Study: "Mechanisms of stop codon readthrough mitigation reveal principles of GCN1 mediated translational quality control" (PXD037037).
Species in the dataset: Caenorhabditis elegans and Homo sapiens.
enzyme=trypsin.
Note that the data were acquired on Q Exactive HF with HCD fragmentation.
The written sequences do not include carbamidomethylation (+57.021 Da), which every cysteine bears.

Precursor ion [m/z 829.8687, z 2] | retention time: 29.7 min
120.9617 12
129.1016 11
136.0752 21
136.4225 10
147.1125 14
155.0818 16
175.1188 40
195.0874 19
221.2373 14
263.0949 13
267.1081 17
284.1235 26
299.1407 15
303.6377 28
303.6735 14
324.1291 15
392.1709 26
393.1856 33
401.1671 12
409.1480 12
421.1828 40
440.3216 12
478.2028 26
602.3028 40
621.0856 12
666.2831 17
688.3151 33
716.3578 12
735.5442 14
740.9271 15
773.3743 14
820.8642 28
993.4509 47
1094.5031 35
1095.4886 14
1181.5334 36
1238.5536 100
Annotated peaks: 175.1188 is y(1) +R | 392.1709 is y(3) +GC | 602.3028 is y(5) +PL | 716.3578 is y(6) +N | 773.3743 is y(7) +G | 993.4509 is y(9) +YG | 1094.5031 is y(10) +T | 1181.5334 is y(11) +S | 1238.5536 is y(12) +G | 688.3151 is y(13)²⁺ +H | 155.0818 is b(2) +PG | 284.1235 is b(3) +E | 421.1828 is b(4) +H | 478.2028 is b(5) +G | 666.2831 is b(7) +ST | 393.1856 is a(4) | 820.8642 is parent-H2O²⁺ | 195.0874 is int HG | 267.1081 is int EH | 324.1291 is int GEH | 136.0752 is immonium Y
Hits:
  PGEHGSTYGGNPLGCR 99%
Modified residues: only the fixed ones; Elemental formula: C68H103N23O24S; Theoretical neutral mass: 1657.7267 Da; Mass error: -2.3 ppm; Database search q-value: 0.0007; Protein match: Ornithine aminotransferase, mitochondrial (OAT, P04181); Location: 316-331; Species: Homo sapiens; Precursor neutral mass: 1657.723 Da; Order not fixed by the main ion series: P1-G2, Y8-G9, P12-L13, G14-C15